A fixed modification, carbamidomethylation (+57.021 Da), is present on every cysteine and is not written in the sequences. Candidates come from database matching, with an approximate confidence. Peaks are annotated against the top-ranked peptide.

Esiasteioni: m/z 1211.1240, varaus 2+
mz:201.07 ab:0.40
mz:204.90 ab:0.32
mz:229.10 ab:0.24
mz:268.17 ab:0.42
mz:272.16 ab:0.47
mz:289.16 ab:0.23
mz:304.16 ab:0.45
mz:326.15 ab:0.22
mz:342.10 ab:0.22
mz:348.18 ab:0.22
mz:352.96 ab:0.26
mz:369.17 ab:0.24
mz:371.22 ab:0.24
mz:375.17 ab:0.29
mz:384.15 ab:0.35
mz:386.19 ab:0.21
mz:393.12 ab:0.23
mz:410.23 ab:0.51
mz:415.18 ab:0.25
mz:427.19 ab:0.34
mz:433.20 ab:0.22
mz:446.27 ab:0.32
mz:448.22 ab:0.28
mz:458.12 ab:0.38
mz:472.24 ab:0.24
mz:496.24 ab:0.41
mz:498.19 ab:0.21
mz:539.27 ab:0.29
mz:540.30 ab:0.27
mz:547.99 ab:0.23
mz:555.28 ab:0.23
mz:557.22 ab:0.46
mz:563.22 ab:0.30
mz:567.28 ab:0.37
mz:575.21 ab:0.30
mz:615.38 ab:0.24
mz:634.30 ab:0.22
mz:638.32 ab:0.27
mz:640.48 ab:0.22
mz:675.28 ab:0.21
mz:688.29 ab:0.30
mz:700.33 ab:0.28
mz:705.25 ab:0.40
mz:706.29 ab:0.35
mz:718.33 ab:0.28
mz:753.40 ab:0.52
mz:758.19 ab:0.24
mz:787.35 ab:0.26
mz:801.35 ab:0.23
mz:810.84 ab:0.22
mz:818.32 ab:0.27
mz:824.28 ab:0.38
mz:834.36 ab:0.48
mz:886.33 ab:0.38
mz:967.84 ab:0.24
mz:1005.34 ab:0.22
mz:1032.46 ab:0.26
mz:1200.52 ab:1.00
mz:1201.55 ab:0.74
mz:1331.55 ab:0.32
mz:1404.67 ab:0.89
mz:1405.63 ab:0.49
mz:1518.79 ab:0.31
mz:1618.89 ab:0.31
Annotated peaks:
mz,ion
201.07,b2
229.10,y2-NH3
272.16,b3
371.22,b4
410.23,b5-H2O
448.22,y4
557.22,b6-H2O
563.22,y5
575.21,b6
634.30,y6
688.29,y7-NH3
705.25,y7
834.36,y8
886.33,b9-H2O
1032.46,y10
1200.52,y12
1201.55,y12 M+1
1404.67,y14
1405.63,y14 M+1
1618.89,y16
Suggested sequence: SIAVGM(ox)VETLGFPAVVEAADAMVK (confidence 0.99)
Modified residues: oxidation on M6
Chemical formula: C107H177N25O34S2
Theoretical neutral mass: 2420.2331 Da
Precursor error: +0.1 ppm
Matched intensity: 41%

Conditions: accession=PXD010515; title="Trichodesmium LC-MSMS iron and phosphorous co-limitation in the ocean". In terms of species, the sample is from Trichodesmium erythraeum IMS101. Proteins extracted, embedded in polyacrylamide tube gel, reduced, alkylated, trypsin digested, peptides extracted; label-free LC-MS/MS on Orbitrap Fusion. The sample was digested using trypsin. Spectrometer: Orbitrap Fusion. The fragment scans are low resolution (about ±0.5 m/z).